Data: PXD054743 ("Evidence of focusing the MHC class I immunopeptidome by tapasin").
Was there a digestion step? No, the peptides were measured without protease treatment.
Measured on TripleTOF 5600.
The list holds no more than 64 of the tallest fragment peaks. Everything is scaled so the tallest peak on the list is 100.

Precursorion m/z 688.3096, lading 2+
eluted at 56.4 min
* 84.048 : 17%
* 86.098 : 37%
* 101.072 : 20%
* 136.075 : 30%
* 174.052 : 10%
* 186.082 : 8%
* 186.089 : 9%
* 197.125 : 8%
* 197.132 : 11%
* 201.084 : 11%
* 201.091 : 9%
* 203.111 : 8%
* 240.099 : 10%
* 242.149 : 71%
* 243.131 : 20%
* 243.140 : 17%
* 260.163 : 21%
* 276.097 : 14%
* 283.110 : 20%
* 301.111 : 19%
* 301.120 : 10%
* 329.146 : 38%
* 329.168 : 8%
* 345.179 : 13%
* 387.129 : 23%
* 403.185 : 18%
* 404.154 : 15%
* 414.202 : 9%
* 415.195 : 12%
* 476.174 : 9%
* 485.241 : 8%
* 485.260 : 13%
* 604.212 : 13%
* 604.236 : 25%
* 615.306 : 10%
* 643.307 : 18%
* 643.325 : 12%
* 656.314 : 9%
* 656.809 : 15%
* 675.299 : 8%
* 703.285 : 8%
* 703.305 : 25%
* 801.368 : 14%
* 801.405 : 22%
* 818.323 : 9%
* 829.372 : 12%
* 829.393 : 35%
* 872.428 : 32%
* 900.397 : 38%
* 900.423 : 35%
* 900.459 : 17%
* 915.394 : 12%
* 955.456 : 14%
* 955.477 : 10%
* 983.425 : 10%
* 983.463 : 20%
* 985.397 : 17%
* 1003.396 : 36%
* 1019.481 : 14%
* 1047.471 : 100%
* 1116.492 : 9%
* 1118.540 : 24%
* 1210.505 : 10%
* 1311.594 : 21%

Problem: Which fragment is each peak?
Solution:
  476.17 y_3
  201.08 b_2
  329.15 b_3
  485.24 b_4
  643.31 b_6
  829.39 b_7
  415.20 b_7++
  900.42 b_8
  1047.47 b_9
  1210.51 b_10
  983.46 y_8-CH4SO
  615.31 a_6
  872.43 a_8
  414.20 internal EQR
  101.07 imm. Q
  136.08 imm. Y

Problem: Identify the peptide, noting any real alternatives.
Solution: AEQRSAWAM(ox)YF [0.99]

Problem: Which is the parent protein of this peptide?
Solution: Large subunit GTPase 1 homolog (LSG1, Q9H089), residues 219 to 229.

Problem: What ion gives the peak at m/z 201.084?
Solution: That's b_2 at m/z 201.084, in other words the first 2 residues (AE), charge 1+.

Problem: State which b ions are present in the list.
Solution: b2, b3, b4, b6, b7, b8, b9 and b10.